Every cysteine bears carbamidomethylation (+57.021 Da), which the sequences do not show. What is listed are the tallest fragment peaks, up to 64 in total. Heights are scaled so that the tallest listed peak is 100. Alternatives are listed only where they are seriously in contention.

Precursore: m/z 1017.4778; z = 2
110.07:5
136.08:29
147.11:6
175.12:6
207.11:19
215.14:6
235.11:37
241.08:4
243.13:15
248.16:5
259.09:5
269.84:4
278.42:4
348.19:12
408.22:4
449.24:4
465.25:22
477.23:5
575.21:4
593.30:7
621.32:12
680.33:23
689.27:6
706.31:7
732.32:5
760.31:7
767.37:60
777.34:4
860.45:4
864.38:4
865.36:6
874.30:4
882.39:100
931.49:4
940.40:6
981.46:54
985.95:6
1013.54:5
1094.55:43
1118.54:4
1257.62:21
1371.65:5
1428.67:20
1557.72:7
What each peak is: 147.11 y1 | 408.22 y4 | 465.25 y5 | 593.30 y6 | 680.33 y7 | 767.37 y8 | 882.39 y9 | 981.46 y10 | 1094.55 y11 | 1257.62 y12 | 1371.65 y13 | 1428.67 y14 | 1557.72 y15 | 235.11 b2 | 348.19 b3 | 477.23 b4 | 777.34 b7 | 940.40 b8 | 864.38 y9-H2O | 865.36 y9-NH3 | 760.31 b7-NH3 | 207.11 a2 | 449.24 a4 | 215.14 IE-CO internal | 241.08 EE-H2O internal | 243.13 IE internal | 259.09 EE internal | 136.08 Y immonium
Potential peptides:
- YAIEEGNYLVN[Deamidated]SSQGGGFK - toss-up
- YALEEGNYLVN[Deamidated]SSQGGGFK - toss-up
Mass alone cannot separate the I and L versions.

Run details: Sample details: organism: microbial mat metagenome (Epsilon- and Gammaproteobacteria); material: filamentous microbial biofilm; setting: shallow-water marine gas vent, about 3 m depth; extract: total protein, Laemmli buffer and urea, in-gel trypsin digest; method: label-free nanoLC-MS/MS, C18, Q Exactive HF, data-dependent acquisition. Protease for the digest: trypsin.